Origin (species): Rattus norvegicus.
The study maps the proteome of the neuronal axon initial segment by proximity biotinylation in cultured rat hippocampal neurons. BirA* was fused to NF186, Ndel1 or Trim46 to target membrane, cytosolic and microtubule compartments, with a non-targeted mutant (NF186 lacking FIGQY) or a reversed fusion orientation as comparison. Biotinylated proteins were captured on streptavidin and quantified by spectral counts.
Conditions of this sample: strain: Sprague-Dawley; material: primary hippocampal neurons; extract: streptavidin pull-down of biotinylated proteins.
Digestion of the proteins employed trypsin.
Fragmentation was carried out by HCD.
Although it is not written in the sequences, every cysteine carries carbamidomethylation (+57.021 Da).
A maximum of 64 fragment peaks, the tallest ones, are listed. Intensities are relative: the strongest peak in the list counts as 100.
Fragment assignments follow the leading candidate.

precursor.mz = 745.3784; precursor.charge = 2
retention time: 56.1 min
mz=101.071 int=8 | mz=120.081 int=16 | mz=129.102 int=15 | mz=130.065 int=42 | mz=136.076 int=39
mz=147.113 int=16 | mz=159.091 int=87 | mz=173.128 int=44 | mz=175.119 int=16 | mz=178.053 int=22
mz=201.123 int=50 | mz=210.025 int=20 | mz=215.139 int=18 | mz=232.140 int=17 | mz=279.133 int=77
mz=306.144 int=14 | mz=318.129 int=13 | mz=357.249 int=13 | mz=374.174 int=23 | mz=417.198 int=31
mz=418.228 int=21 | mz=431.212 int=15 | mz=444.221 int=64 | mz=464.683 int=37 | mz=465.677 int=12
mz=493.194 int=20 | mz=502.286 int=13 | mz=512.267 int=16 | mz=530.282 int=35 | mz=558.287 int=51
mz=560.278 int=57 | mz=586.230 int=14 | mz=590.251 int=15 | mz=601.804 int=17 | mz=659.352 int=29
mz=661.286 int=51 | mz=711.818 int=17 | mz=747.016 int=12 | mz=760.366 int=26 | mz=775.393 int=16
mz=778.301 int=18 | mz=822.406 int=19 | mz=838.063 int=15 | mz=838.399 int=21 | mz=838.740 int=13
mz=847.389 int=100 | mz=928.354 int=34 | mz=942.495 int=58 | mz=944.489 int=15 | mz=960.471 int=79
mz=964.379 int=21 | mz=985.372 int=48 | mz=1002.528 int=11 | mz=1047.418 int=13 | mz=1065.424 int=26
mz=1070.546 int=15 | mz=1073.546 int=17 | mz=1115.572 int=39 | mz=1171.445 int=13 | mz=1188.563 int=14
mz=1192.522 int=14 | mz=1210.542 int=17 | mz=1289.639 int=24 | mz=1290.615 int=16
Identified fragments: y1 = 175.12, y2 = 232.14, y5 = 590.25, y6 = 661.29, y7 = 760.37, y8 = 847.39, y9 = 960.47, y10 = 1073.55, y12 = 1289.64, b2 = 201.12, b4 = 417.20, b5 = 530.28, b5-H2O = 512.27, a2 = 173.13, a5 = 502.29, internal TTD = 318.13, internal TTDI = 431.21
Top hit: VTTDIISVANEDGR 0.99
PTMs: none; Formula: C61H104N18O25; Calculated mass: 1488.7420 Da; Explained intensity: 32%; Bonds covered: 9 of 13; Protein: Teneurin transmembrane protein 4 (Tenm4, A0ABK0LJN5); Taxon: Rattus norvegicus